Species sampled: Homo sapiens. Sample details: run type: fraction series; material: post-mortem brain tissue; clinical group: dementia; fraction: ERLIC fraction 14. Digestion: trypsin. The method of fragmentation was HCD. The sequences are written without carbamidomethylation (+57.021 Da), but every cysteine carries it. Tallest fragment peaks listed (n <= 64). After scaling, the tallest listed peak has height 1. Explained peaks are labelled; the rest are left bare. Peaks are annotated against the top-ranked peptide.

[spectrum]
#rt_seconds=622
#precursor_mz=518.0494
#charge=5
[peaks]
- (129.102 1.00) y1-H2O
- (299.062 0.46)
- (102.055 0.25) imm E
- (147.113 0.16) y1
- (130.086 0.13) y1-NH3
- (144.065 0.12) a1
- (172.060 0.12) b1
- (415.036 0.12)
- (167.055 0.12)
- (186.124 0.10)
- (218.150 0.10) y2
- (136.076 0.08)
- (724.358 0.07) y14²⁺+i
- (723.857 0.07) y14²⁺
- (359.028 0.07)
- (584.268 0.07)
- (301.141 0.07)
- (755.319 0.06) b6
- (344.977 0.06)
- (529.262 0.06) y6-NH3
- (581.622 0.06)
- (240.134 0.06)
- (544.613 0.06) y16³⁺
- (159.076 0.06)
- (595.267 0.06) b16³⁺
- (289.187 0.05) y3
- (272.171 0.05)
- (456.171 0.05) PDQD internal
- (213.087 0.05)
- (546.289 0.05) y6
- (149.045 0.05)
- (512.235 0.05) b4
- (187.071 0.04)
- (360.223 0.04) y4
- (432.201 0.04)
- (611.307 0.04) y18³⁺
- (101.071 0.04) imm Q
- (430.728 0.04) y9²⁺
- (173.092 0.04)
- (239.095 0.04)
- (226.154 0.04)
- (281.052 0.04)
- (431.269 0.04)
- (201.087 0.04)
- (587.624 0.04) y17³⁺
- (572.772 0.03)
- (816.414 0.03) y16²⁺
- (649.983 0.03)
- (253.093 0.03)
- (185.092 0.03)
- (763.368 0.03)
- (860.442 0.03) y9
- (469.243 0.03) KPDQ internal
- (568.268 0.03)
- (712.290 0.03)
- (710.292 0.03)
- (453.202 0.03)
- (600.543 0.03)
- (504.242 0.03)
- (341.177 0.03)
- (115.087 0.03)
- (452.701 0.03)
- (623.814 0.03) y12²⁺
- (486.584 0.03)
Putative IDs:
* [Acetyl]-EKPDQDAEGKAEEKEGEKDAAAAK	confident, 99%
Modified residues: acetylation on the N-terminus
Monoisotopic mass: 2585.2093 Da
Error: +0.5 ppm
Intensity explained: 56%
Bond coverage: 14 of 23
Taxon: Homo sapiens
Observed mass: 2585.211 Da